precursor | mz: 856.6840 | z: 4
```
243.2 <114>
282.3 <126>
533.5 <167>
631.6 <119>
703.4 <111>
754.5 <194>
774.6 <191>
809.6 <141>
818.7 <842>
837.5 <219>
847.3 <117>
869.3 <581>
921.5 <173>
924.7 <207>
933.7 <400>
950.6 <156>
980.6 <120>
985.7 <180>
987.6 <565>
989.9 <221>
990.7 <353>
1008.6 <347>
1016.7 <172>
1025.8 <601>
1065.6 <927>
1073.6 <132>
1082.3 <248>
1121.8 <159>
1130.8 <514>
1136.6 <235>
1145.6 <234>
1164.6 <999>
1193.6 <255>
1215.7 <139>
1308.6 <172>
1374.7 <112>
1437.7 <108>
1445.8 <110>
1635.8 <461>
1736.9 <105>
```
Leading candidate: FLNHPDLIDVPLALETPTEDGKSFAWNIDR - almost certain
Theoretical neutral mass: 3422.7147 Da; Bond coverage: 18 of 29; Order not fixed by the main ion series: F1-L7, P17-T18, W26-R30
Annotation:
243.2  b2-H2O
533.5  b9^2+
631.6  b11^2+
703.4  y5
754.5  y20^3+
774.6  y6
818.7  y14^2+
837.5  b7
869.3  y15^2+
921.5  y7
924.7  y16-H2O^2+
933.7  y16^2+
950.6  b8
989.9  y17^2+
1008.6  y8
1016.7  y18-H2O^2+
1025.8  y18^2+
1065.6  b9
1082.3  y19^2+
1121.8  y20-H2O^2+
1130.8  y20^2+
1136.6  y9
1164.6  b10
1193.6  y10
1308.6  y11
1374.7  b12
1437.7  y12
1445.8  b13
1635.8  y14
1736.9  y15

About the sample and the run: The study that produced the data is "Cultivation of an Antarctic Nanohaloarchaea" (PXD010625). Sample conditions: run type: fraction series; organism: Candidatus Nanohaloarchaeum antarcticus with Halorubrum lacusprofundi (enrichment co-culture); material: cells (whole cell protein extract); extract: SDS-PAGE gel slice, in-gel trypsin digest; fraction: gel slice below 52 kDa. For digestion, trypsin was used. Measured on Orbitrap Fusion Lumos. Fragment m/z values are accurate only to about 0.5.